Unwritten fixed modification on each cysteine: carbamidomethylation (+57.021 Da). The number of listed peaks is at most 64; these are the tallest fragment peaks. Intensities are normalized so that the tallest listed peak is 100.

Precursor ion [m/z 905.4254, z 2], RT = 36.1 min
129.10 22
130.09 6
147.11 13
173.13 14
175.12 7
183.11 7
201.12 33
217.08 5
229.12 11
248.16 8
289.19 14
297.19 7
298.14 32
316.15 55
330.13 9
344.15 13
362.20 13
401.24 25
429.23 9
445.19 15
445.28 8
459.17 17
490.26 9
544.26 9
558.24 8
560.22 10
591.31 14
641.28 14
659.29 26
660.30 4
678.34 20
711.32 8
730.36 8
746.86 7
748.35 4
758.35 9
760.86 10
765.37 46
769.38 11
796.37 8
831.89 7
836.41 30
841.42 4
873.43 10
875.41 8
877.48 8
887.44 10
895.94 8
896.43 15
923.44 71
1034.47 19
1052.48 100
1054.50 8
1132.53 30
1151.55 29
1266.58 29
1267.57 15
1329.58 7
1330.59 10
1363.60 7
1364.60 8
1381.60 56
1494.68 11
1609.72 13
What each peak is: 147.11 (y1); 248.16 (y2); 362.20 (y3); 490.26 (y4); 591.31 (y5); 678.34 (y6); 765.37 (y7); 836.41 (y8); 923.44 (y9); 1052.48 (y10); 1151.55 (y11); 1266.58 (y12); 1381.60 (y13); 1494.68 (y14); 1609.72 (y15); 201.12 (b2); 316.15 (b3); 429.23 (b4); 544.26 (b5); 659.29 (b6); 758.35 (b7); 129.10 (y1-18); 130.09 (y1-17); 748.35 (y7-17); 1034.47 (y10-18); 1363.60 (y13-18); 183.11 (b2-18); 298.14 (b3-18); 641.28 (b6-18); 173.13 (a2); 401.24 (a4); 217.08 (TD internal); 229.12 (DI internal); 330.13 (DDV internal); 344.15 (DID internal); 445.19 (TDID internal); 459.17 (DIDD internal); 1364.60 (y13-18 isotope)
Possible identities:
1. VTDIDDVESASSTQNTK	99%
Formula: C72H120N20O34
Monoisotopic mass: 1808.8276 Da
Precursor mass error: +4.8 ppm
Matched intensity: 77%
Bond coverage: 15 of 16
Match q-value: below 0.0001
Residues the ladder does not order: V1-T2

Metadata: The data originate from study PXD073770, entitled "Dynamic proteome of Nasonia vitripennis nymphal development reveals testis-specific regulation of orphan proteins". In terms of species, the sample is from Nasonia vitripennis. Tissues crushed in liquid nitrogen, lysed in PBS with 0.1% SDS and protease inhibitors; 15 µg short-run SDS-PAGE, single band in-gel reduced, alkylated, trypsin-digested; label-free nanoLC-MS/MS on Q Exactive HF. Digestion: trypsin. Mass spectrometer used: Q Exactive HF.